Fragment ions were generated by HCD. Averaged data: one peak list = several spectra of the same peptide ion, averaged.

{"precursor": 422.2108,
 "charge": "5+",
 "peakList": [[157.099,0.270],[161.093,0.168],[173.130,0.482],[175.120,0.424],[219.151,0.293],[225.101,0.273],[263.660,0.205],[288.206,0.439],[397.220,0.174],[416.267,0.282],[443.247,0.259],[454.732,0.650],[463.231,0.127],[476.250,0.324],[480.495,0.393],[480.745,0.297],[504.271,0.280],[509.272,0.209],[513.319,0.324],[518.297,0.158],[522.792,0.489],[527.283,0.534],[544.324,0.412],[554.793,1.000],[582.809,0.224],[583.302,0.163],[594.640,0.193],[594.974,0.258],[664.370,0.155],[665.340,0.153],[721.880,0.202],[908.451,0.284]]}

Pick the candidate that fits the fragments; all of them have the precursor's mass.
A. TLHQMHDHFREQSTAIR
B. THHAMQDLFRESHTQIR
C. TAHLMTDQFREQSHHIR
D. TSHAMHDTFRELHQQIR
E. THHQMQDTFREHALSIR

Answer: D
b and y ion matches: 2 for A, 3 for B, 2 for C, 9 for D and 2 for E.

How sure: 0.99
Peak assignments: 161.093 [a2] | 175.120 [y1] | 288.206 [y2] | 416.267 [y3] | 443.247 [y10^3] | 527.283 [y12^3] | 544.324 [y4] | 594.640 [y14^3] | 594.974 [y14^3 13C] | 664.370 [y10^2] | 721.880 [y11^2]